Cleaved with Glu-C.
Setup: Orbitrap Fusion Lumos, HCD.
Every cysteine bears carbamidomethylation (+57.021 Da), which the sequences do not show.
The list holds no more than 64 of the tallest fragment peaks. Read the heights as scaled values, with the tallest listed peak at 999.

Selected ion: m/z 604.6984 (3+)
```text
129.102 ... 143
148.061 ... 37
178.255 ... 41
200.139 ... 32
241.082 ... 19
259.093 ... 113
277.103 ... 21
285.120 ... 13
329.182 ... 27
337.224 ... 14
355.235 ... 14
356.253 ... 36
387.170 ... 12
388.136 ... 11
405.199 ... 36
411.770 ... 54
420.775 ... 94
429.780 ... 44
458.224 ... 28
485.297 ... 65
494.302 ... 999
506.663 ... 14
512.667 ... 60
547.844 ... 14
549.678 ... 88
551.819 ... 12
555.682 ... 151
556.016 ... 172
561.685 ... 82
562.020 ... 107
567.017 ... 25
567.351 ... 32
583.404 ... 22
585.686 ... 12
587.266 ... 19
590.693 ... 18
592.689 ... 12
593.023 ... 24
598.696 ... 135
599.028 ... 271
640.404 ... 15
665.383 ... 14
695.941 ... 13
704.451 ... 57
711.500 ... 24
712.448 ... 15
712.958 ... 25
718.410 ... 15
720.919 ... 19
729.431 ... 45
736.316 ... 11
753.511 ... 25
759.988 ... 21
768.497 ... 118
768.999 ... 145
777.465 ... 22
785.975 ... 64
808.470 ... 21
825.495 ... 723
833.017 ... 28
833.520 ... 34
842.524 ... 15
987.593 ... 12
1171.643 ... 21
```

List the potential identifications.
[Acetyl]-AKIKARDLRGKKKEE
Posterior probability: 0.99

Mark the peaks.
* 148.06 = y1
* 200.14 = int. KA
* 259.09 = y2-H2O
* 277.10 = y2
* 337.22 = b3-H2O
* 355.24 = b3
* 405.20 = y3
* 485.30 = y8-H2O++
* 494.30 = y8++
* 547.84 = b9++
* 551.82 = y9++
* 567.02 = y14+++
* 567.35 = b10-H2O++
* 598.70 = precursor-H2O+++
* 599.03 = precursor-NH3+++
* 640.40 = b11++
* 665.38 = y11++
* 695.94 = b12-NH3++
* 704.45 = b12++
* 718.41 = y6
* 720.92 = y12-NH3++
* 729.43 = y12++
* 759.99 = b13-NH3++
* 768.50 = b13++
* 769.00 = b13++ iso1
* 777.47 = y13-NH3++
* 785.98 = y13++
* 808.47 = b7-NH3
* 825.50 = b7
* 833.02 = b14++
* 833.52 = b14++ iso1
* 987.59 = y8